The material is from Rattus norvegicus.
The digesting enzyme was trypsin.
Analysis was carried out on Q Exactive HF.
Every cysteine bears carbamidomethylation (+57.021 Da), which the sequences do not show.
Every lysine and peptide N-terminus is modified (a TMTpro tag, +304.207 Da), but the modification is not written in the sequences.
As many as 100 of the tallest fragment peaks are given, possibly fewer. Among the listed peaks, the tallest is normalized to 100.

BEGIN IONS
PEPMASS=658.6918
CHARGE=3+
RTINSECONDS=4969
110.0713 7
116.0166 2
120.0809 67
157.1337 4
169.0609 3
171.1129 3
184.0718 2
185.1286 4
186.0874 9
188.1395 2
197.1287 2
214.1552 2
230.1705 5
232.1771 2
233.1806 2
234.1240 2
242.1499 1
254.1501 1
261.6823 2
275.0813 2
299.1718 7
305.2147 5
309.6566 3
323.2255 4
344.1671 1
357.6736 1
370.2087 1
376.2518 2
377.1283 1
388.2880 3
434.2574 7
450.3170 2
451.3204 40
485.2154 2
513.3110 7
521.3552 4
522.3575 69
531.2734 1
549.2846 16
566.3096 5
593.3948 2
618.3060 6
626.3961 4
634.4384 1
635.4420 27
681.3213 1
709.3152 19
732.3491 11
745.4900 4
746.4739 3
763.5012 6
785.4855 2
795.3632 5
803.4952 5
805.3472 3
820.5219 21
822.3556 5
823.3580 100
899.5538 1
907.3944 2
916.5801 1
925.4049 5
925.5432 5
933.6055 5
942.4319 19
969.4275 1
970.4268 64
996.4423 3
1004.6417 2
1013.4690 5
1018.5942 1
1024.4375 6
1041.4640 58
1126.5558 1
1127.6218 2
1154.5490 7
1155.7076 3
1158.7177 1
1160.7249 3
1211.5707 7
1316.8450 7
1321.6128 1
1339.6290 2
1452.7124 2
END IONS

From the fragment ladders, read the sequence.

The 3+ precursor at m/z 658.6918 corresponds to a neutral mass of 1973.054 Da.

y-ion ladder, read starting at the C-terminus, from H2O plus a proton (19.018):
y1 451.3204: +432.3026 = K(+304.21)
y2 522.3575: +71.0371 = A
y3 635.4420: +113.0845 = L/I
y4 763.5012: +128.0592 = Q
y5 820.5219: +57.0207 = G
y6 933.6055: +113.0836 = L/I
y7 1004.6417: +71.0362 = A
Between the last y ion and the whole peptide (MH+): 969.42 = a gap (residues unknown)

The b series is read from the N-terminus and starts from a proton (1.007):
b1 434.2574: +433.2501 = E with the terminal +304.21
b2 549.2846: +115.0272 = D
b3 709.3152: +160.0306 = C(+57.02)
b4 823.3580: +114.0428 = N
b5 970.4268: +147.0688 = F
b6 1041.4640: +71.0372 = A
b7 1154.5490: +113.0850 = L/I
b8 1211.5707: +57.0217 = G
b9 1339.6290: +128.0583 = Q
b10 1452.7124: +113.0834 = L/I
Remaining mass between the last b ion and MH+ - H2O: 503.34 = possibly A + K(+304.21)

Calculated mass 1973.054 Da; matched peptide EDCNFALGQLAK. The mass differences alone cannot distinguish L from I.

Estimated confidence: 0.99
Peaks accounted for: {"451.3204": "y1", "522.3575": "y2", "261.6823": "y2(2+)", "635.4420": "y3", "763.5012": "y4", "820.5219": "y5", "933.6055": "y6", "1004.6417": "y7", "434.2574": "b1", "549.2846": "b2", "709.3152": "b3", "823.3580": "b4", "970.4268": "b5", "1041.4640": "b6", "1154.5490": "b7", "1211.5707": "b8", "1339.6290": "b9", "1452.7124": "b10", "745.4900": "y4-18", "746.4739": "y4-17", "803.4952": "y5-17", "916.5801": "y6-17", "531.2734": "b2-18", "805.3472": "b4-18", "1024.4375": "b6-17", "1321.6128": "b9-18", "681.3213": "a3", "795.3632": "a4", "942.4319": "a5", "1013.4690": "a6", "1126.5558": "a7", "157.1337": "internal AL-28", "171.1129": "internal LG", "185.1286": "internal AL", "186.0874": "internal GQ", "214.1552": "internal QL-28", "242.1499": "internal QL", "275.0813": "internal CN", "299.1718": "internal LGQ", "370.2087": "internal ALGQ", "120.0809": "imm(F)", "305.2147": "whole tag"}